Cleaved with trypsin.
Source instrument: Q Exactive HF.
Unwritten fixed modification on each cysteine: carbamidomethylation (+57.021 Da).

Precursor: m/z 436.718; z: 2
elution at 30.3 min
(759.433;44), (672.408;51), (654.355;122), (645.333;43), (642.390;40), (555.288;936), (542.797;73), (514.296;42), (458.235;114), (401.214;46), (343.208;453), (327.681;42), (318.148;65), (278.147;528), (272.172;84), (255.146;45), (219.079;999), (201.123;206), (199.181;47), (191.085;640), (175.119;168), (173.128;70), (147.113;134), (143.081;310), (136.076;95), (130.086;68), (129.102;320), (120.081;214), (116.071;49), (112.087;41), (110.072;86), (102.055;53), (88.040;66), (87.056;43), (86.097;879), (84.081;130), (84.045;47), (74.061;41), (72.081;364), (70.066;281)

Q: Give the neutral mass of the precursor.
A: 871.421 Da, obtained as 2 × (m/z − 1.00728).

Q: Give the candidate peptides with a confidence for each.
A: SMVPDAPR - 0.99

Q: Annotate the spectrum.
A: y1 at 175.119, y2 at 272.172, y3 at 343.208, y4 at 458.235, y5 at 555.288, y5 2+ at 278.147, y6 at 654.355, y6 2+ at 327.681, b2 at 219.079, b3 at 318.148, y2-NH3 at 255.146, a2 at 191.085, imm(P) at 70.066, imm(V) at 72.081, imm(D) at 88.040, imm(R-NH3) at 112.087